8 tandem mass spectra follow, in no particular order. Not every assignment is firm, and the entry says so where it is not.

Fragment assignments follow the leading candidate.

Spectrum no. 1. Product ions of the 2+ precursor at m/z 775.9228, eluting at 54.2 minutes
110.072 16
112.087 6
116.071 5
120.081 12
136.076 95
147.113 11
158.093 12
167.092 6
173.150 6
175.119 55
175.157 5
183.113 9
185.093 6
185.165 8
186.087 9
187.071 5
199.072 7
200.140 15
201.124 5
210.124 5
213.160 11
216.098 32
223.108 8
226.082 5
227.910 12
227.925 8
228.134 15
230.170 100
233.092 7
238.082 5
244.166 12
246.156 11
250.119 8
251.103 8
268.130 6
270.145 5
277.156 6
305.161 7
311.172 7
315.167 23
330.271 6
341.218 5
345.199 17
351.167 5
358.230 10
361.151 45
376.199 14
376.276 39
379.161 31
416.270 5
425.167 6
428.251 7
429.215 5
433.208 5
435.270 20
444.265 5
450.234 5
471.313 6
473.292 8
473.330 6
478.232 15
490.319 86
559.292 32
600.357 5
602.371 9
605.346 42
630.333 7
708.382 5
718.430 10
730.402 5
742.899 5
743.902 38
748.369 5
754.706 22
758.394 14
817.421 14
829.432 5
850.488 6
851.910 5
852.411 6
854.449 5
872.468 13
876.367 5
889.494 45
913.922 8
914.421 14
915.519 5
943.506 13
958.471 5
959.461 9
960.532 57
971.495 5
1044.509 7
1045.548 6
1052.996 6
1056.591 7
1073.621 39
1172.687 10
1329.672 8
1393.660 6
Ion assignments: 376.276 is y1 +K[TMT6plex], 490.319 is y2 +N, 605.346 is y3 +D, 718.430 is y4 +L, 889.494 is y6 +NG, 960.532 is y7 +A, 1073.621 is y8 +L, 1172.687 is y9 +V, 251.103 is b2 +YS, 379.161 is b3 +Q, 478.232 is b4 +V, 473.292 is y2-NH3, 872.468 is y6-NH3, 943.506 is y7-NH3, 1056.591 is y8-NH3, 233.092 is b2-H2O, 361.151 is b3-H2O, 1044.509 is b10-NH3, 223.108 is a2, 351.167 is a3, 450.234 is a4, 158.093 is AN-CO internal, 185.165 is VL-CO internal, 186.087 is AN internal, 200.140 is QV-CO internal, 213.160 is VL internal, 216.098 is SQ internal, 228.134 is QV internal, 315.167 is SQV internal, 341.218 is QVL internal, 428.251 is SQVL internal, 136.076 is imm. Y, 230.170 is tag ion
Peptide call: YSQVLANGLDNK[TMT6plex]
Confidence in the match: confident
Calculated mass: 1549.8303 Da

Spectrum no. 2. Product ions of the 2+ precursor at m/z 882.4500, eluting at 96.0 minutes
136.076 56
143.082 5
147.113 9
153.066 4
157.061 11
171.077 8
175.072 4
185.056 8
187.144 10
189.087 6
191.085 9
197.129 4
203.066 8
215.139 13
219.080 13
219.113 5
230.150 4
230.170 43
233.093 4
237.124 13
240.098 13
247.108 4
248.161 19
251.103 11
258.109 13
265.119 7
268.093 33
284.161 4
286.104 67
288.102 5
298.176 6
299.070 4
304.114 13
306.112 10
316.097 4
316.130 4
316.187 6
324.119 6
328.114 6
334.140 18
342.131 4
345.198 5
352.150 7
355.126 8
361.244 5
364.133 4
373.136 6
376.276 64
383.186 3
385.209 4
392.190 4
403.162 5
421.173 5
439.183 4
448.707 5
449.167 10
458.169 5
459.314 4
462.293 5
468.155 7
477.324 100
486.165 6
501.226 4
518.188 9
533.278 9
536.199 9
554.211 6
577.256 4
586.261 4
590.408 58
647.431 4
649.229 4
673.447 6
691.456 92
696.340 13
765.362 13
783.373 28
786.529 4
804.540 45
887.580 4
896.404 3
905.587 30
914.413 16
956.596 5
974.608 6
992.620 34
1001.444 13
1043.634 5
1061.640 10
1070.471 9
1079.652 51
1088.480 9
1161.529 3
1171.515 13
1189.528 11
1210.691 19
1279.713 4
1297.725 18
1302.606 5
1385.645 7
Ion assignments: 376.276 is y1 +K[TMT6plex], 477.324 is y2 +T, 590.408 is y3 +L, 691.456 is y4 +T, 804.540 is y5 +L, 905.587 is y6 +T, 992.620 is y7 +S, 1079.652 is y8 +S, 1210.691 is y9 +M, 1297.725 is y10 +S, 203.066 is b2 +DS, 304.114 is b3 +T, 554.211 is b5 +YS, 459.314 is y2-H2O, 673.447 is y4-H2O, 786.529 is y5-H2O, 887.580 is y6-H2O, 974.608 is y7-H2O, 1061.640 is y8-H2O, 1279.713 is y10-H2O, 185.056 is b2-H2O, 286.104 is b3-H2O, 449.167 is b4-H2O, 536.199 is b5-H2O, 175.072 is a2, 171.077 is ST-H2O internal, 187.144 is TL-CO internal, 189.087 is ST internal, 191.085 is SM-CO internal, 197.129 is TL-H2O internal, 215.139 is TL internal, 219.080 is SM internal, 233.093 is YS-H2O internal, 237.124 is TY-CO internal, 247.108 is TY-H2O internal, 251.103 is YS internal, 265.119 is TY internal, 288.102 is SMS-H2O internal, 298.176 is TLT-H2O internal, 306.112 is SMS internal, 316.187 is TLT internal, 334.140 is STY-H2O internal, 352.150 is STY internal, 439.183 is STYS internal, 136.076 is imm. Y, 230.170 is tag ion
Peptide call: DSTYSMSSTLTLTK[TMT6plex]
Confidence in the match: confident
Calculated mass: 1762.8862 Da

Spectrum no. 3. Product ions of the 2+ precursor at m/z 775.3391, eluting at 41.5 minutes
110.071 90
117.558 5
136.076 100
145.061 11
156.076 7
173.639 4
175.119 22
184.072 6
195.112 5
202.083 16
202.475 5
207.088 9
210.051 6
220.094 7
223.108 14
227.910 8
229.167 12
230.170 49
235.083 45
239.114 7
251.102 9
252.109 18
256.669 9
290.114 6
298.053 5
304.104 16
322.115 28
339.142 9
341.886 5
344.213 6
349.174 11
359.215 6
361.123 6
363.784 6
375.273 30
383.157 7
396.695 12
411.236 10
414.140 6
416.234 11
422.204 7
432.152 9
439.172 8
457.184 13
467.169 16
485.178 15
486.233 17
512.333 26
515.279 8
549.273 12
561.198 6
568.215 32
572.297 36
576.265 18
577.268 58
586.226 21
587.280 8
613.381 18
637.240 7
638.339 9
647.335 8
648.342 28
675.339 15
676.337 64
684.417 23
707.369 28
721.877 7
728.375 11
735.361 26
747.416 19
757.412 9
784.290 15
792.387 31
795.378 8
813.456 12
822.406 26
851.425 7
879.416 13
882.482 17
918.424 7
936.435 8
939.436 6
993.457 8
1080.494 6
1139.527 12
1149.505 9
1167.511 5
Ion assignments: 220.094 is y3 +GSG, 383.157 is y4 +Y, 344.213 is b2 +[TMT6plex]-GG, 515.279 is b5 +GGG, 572.297 is b6 +G, 735.361 is b7 +Y, 792.387 is b8 +G, 879.416 is b9 +S, 936.435 is b10 +G, 993.457 is b11 +G, 1080.494 is b12 +S, 1167.511 is b13 +S, 145.061 is y2-H2O, 202.083 is y3-H2O, 918.424 is b10-H2O, 1149.505 is b13-H2O, 707.369 is a7, 851.425 is a9, 1139.527 is a13, 136.076 is imm. Y, 230.170 is tag ion
Peptide call: [TMT6plex]-GGGGGGYGSGGSSYGSG
Confidence in the match: confident
Calculated mass: 1548.6644 Da; Termini: one end was not made by the enzyme

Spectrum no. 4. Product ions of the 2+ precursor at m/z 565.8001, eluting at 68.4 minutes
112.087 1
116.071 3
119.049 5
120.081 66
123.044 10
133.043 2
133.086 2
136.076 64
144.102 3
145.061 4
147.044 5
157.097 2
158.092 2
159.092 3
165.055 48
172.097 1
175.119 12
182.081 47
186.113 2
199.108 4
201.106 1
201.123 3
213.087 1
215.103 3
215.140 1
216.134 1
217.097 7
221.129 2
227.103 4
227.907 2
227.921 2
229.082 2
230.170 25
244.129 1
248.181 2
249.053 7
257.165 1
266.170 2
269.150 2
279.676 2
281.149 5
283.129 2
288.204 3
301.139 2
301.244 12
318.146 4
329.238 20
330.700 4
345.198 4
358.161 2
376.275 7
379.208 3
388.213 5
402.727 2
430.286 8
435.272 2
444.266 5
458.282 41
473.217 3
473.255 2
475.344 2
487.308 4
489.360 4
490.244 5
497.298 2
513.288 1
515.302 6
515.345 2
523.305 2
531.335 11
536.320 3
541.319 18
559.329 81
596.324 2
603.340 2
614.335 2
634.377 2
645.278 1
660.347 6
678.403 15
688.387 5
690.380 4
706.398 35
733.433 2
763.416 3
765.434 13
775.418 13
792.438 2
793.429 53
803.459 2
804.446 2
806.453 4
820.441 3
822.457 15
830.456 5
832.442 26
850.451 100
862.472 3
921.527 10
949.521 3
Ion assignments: 182.081 is y1 +Y, 281.149 is y2 +V, 329.238 is b1 +[TMT6plex]-V, 458.282 is b2 +E, 559.329 is b3 +T, 706.398 is b4 +F, 793.429 is b5 +S, 850.451 is b6 +G, 949.521 is b7 +V, 541.319 is b3-H2O, 688.387 is b4-H2O, 775.418 is b5-H2O, 832.442 is b6-H2O, 301.244 is a1, 430.286 is a2, 531.335 is a3, 678.403 is a4, 765.434 is a5, 822.457 is a6, 921.527 is a7, 145.061 is SG internal, 157.097 is GV internal, 244.129 is SGV internal, 120.081 is imm. F, 136.076 is imm. Y, 230.170 is tag ion
Peptide call: [TMT6plex]-VETFSGVY
Confidence in the match: confident
Calculated mass: 1129.5858 Da; Termini: one end was not made by the enzyme

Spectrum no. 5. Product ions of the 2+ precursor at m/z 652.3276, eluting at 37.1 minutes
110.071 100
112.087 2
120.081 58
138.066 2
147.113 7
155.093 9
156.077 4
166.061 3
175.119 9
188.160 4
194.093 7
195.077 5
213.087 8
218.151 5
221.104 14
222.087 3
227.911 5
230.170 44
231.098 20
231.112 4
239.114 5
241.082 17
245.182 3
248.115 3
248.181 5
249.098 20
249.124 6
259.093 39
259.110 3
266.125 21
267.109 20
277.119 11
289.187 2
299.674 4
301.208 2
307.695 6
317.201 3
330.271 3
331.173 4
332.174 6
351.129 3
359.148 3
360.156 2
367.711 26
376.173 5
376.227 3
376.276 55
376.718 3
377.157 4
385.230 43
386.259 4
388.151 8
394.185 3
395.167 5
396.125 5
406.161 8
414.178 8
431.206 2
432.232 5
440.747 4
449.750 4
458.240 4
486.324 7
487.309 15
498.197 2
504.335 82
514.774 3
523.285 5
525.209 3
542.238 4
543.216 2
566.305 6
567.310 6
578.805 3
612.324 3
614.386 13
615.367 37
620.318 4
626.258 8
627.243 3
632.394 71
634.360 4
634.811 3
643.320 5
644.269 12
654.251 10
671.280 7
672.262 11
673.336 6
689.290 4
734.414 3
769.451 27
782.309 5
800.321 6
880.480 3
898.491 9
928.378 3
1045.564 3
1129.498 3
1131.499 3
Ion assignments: 376.276 is y1 +K[TMT6plex], 504.335 is y2 +Q, 632.394 is y3 +Q, 769.451 is y4 +H, 385.230 is y4 2+, 898.491 is y5 +E, 449.750 is y5 2+, 1045.564 is y6 +F, 523.285 is y6 2+, 259.093 is b2 +EE, 406.161 is b3 +F, 672.262 is b5 +EH, 800.321 is b6 +Q, 928.378 is b7 +Q, 486.324 is y2-H2O, 487.309 is y2-NH3, 614.386 is y3-H2O, 615.367 is y3-NH3, 376.718 is y4-NH3 2+, 880.480 is y5-H2O, 440.747 is y5-H2O 2+, 514.774 is y6-NH3 2+, 578.805 is y7-H2O 2+, 241.082 is b2-H2O, 388.151 is b3-H2O, 654.251 is b5-H2O, 782.309 is b6-H2O, 231.098 is a2, 644.269 is a5, 643.320 is prec-H2O 2+, 239.114 is EH-CO internal, 249.098 is EH-H2O internal, 249.124 is EF-CO internal, 259.110 is EF-H2O internal, 266.125 is HQ internal, 267.109 is EH internal, 277.119 is EF internal, 377.157 is EHQ-H2O internal, 394.185 is HQQ internal, 395.167 is EHQ internal, 414.178 is FEH internal, 542.238 is FEHQ internal, 543.216 is EFEH internal, 110.071 is imm. H, 120.081 is imm. F, 230.170 is tag ion
Peptide call: EEFEHQQK[TMT6plex]
Confidence in the match: confident
Calculated mass: 1302.6407 Da

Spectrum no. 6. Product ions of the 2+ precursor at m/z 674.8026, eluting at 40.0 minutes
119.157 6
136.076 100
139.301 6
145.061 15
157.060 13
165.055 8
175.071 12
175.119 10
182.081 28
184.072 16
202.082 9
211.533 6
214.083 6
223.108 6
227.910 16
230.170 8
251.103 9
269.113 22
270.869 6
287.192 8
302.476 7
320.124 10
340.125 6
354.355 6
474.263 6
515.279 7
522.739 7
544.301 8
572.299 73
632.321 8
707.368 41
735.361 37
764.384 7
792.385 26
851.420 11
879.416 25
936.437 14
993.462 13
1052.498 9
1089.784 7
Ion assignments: 182.081 is y1 +Y, 269.113 is y2 +S, 287.192 is b1 +[TMT6plex]-G, 515.279 is b5, 572.299 is b6 +G, 735.361 is b7 +Y, 792.385 is b8 +G, 879.416 is b9 +S, 936.437 is b10 +G, 993.462 is b11 +G, 251.103 is y2-H2O, 544.301 is a6, 707.368 is a7, 851.420 is a9, 145.061 is GS internal, 157.060 is SS-H2O internal, 175.071 is SS internal, 184.072 is GSG-H2O internal, 202.082 is GSG internal, 136.076 is imm. Y, 230.170 is tag ion
Peptide call: [TMT6plex]-GGGGGGYGSGGSSY
Confidence in the match: confident
Calculated mass: 1347.5894 Da; Termini: one end was not made by the enzyme

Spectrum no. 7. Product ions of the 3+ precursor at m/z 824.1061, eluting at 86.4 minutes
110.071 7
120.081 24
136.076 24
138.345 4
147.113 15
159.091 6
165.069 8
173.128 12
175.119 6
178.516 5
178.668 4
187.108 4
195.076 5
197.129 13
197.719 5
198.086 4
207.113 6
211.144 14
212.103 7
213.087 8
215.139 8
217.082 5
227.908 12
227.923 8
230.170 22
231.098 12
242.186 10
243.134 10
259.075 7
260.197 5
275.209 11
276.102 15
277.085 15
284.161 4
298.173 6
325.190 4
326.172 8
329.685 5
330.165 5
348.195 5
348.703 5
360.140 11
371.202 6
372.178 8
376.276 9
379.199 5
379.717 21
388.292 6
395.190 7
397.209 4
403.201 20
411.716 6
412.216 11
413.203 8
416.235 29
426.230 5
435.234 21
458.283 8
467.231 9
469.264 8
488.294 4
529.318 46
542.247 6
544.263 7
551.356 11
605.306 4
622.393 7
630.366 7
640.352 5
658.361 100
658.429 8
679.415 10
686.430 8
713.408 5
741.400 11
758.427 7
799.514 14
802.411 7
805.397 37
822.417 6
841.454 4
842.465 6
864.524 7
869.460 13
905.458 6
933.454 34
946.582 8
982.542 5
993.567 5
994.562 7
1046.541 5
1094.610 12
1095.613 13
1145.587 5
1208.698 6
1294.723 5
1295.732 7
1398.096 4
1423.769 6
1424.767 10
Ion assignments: 175.119 is y1 +R, 416.235 is b2 +[TMT6plex]-EG, 529.318 is b3 +L, 658.361 is b4 +E, 640.352 is b4-H2O, 630.366 is a4, 110.071 is imm. H, 136.076 is imm. Y, 230.170 is tag ion
Peptide call: [TMT6plex]-EGLEYIPLRHYYHRHTR isolated at M+1
Confidence in the match: likely

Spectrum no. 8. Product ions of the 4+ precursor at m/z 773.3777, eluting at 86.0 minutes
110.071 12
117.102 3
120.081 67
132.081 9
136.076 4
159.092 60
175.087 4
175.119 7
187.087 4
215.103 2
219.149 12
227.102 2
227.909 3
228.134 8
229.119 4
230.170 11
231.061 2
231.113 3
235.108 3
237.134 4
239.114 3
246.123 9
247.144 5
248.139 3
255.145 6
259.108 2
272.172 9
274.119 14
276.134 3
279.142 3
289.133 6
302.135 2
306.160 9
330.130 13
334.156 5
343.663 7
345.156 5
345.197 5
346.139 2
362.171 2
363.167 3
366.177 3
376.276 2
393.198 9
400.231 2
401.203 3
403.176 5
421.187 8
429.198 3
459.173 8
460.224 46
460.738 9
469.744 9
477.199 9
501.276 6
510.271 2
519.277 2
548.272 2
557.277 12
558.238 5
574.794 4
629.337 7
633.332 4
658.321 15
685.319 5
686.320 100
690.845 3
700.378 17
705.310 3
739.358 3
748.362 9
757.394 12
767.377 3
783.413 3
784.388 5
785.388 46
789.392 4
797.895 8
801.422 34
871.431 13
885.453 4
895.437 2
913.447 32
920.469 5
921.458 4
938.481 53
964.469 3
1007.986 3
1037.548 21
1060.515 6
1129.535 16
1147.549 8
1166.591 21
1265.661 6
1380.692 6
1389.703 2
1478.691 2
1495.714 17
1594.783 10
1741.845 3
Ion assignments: -
Peptide call: no peptide assigned

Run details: Species sampled: Homo sapiens. The study asks how N-glycosylation and ER quality control factors limit plasma membrane trafficking of PMP22 and its Charcot-Marie-Tooth disease variants. Myc-tagged wild type, glycosylation-deficient N41Q and unstable L16P PMP22 were expressed in HEK293 cells and co-immunoprecipitated with anti-myc beads; interacting proteins were quantified by TMT 6-plex against mock (untagged) controls. HEK293 cells transfected with myc-PMP22 variants; anti-myc co-IP from CHAPS lysates, chloroform/methanol precipitation, trypsin digestion, TMT 6-plex labelling; MudPIT LC-MS/MS on Q Exactive HF or Exploris 480, DDA HCD. Sample details: strain: HEK293; material: cell lysate; treatment: anti-myc co-immunoprecipitation (PMP22 bait); extract: anti-myc immunoprecipitate; method: TMT 6-plex, MudPIT LC-MS/MS. Digestion of the proteins employed trypsin. Frag. method: HCD.